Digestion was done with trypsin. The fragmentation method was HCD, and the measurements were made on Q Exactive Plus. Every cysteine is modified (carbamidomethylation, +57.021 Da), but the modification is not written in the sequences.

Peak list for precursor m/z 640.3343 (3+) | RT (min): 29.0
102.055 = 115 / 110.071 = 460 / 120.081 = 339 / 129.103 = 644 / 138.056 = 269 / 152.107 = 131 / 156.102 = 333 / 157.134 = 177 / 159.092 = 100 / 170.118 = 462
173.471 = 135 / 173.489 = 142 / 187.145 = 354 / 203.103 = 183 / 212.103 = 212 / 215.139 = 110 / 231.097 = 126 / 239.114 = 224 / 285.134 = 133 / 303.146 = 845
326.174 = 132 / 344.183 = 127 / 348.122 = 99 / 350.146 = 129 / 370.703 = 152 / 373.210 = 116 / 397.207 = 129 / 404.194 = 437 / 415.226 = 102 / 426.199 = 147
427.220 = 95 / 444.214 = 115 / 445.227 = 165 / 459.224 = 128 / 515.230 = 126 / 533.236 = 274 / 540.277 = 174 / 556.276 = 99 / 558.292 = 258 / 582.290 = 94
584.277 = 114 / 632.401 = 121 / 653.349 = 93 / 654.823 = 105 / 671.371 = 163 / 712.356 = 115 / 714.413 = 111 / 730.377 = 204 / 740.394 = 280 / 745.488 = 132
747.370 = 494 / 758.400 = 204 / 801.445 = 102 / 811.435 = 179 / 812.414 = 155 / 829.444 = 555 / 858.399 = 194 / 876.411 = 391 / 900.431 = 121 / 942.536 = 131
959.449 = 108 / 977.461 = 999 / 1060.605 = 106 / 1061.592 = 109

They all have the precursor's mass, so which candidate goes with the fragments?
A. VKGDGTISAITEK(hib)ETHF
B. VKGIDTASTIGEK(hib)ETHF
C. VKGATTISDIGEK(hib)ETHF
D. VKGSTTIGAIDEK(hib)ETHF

(A)
Series b and y, matched ions: 12 for A, 6 for B, 6 for C and 6 for D.

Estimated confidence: 90%
Labelled peaks: imm(E) 102.055, imm(H) 110.071, imm(F) 120.081, int TI-CO 187.145, int TE-CO 203.103, int TI 215.139, int TE 231.097, int TH 239.114, y2-H2O 285.134, y2 303.146, int EK(hib)-H2O 326.174, int EK(hib) 344.183, b8-H2O++ 370.703, int TISA 373.210, y3 404.194, b9++ 415.226, y4-H2O 515.230, y4 533.236, b6-H2O 540.277, b6 558.292, int K(hib)ETH 582.290, b7 671.371, b8-H2O 740.394, y5 747.370, b8 758.400, a9 801.445, b9-H2O 811.435, b9-NH3 812.414, b9 829.444, y6-H2O 858.399, y6 876.411, b10 942.536, y7-H2O 959.449, y7 977.461